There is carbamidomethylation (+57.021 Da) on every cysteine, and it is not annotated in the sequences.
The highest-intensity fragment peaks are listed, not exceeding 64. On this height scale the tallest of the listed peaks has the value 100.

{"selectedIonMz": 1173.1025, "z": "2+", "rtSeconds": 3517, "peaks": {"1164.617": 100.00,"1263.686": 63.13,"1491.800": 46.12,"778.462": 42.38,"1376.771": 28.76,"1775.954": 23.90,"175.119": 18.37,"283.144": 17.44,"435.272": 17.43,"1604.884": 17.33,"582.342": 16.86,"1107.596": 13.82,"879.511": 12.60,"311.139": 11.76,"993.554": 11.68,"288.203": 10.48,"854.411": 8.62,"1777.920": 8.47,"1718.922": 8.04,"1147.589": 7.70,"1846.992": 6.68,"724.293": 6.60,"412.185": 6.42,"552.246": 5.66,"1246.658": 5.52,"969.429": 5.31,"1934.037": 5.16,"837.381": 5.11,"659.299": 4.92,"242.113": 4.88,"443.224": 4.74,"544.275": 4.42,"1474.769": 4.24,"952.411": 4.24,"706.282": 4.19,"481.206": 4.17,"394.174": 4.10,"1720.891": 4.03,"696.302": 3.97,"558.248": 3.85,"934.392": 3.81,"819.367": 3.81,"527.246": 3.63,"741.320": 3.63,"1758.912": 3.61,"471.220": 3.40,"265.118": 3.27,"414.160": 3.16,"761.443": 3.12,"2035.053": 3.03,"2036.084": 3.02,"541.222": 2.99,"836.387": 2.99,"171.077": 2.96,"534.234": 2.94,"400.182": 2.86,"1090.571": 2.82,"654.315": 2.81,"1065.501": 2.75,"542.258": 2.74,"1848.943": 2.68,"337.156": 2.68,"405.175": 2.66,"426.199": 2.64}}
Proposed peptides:
#1 FYTSAGNLDIVGNNTPVFFIR, secure
PTMs: none | Bond coverage: 18 of 20 | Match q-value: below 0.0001 | Organism: Frankia alni
Interpreted peaks: y1 175.119, YT internal 265.118, a2 283.144, y2 288.203, b2 311.139, b3-H2O 394.174, GNLD internal 400.182, b3 412.185, y3 435.272, b4-H2O 481.206, b5-H2O 552.246, y4 582.342, b7-NH3 724.293, b7 741.320, y6-NH3 761.443, y6 778.462, b8-H2O 836.387, b8-NH3 837.381, b8 854.411, y7 879.511, b9-NH3 952.411, b9 969.429, y8 993.554, y9-NH3 1090.571, y9 1107.596, y10-NH3 1147.589, y10 1164.617, y11-NH3 1246.658, y11 1263.686, y12 1376.771, y13-NH3 1474.769, y13 1491.800, y14 1604.884, y15 1718.922, y16-NH3 1758.912, y16 1775.954, y17 1846.992, y19 2035.053

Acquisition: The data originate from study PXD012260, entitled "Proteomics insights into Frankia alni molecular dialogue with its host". Species of origin: Frankia alni ACN14a. Conditions of this sample: strain: ACN14a. The peptides result from digestion with trypsin. The mass spectrometer was Q Exactive.